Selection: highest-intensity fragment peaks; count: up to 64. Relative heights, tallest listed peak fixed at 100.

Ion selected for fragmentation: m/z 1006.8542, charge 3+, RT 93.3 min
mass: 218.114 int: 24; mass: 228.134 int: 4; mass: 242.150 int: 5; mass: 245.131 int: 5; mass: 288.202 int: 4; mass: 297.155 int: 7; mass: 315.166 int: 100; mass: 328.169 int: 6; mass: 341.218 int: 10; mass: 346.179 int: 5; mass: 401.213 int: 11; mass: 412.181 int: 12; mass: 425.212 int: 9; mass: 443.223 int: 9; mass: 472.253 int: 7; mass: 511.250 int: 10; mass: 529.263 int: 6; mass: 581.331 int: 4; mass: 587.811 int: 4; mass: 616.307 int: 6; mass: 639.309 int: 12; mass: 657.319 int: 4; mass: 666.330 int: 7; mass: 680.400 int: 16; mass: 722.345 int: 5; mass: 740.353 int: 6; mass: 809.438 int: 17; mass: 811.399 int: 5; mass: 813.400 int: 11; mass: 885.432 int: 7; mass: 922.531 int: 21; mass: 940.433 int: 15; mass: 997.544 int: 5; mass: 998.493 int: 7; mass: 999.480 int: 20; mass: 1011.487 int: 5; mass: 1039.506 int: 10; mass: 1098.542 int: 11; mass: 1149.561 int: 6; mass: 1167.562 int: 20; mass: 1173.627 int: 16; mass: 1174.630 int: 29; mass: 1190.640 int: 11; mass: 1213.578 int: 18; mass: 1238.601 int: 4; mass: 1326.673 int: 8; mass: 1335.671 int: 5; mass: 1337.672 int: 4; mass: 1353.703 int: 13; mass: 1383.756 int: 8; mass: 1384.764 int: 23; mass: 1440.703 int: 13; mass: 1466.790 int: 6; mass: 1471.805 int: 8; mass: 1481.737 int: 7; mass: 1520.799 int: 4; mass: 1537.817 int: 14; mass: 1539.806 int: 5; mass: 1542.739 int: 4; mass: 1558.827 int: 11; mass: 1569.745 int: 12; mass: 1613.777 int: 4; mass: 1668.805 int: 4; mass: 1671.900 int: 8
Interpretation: ALEGPLVELPNGYLAPAGGEVQTAEVQPAQ (confidence 0.90)
Modifications: none; Precursor error: +2.0 ppm; Explained intensity: 45%; Backbone bonds with an ion: 11 of 29; From protein: ErfK/YbiS/YcfS/YnhG family protein (Pden_0807, A1B075); Neutral mass: 3017.541 Da
Ions assigned:
218.114: y2
297.155: y3-H2O
315.166: y3
412.181: int PAGGE
425.212: y4-H2O
443.223: y4
511.250: int PAGGEV
581.331: b6
616.307: int PNGYLA
680.400: b7
809.438: b8
922.531: b9
1173.627: b12-NH3
1190.640: b12
1238.601: y12-H2O
1335.671: b13-H2O
1353.703: b13
1466.790: b14
1481.737: y15
1520.799: b15-NH3
1537.817: b15

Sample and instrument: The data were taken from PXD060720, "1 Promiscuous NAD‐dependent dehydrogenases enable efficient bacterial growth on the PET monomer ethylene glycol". The sample was prepared from Paracoccus denitrificans SD1. Protein digestion was performed with trypsin. Spectra were recorded on Orbitrap Exploris 480 using HCD fragmentation.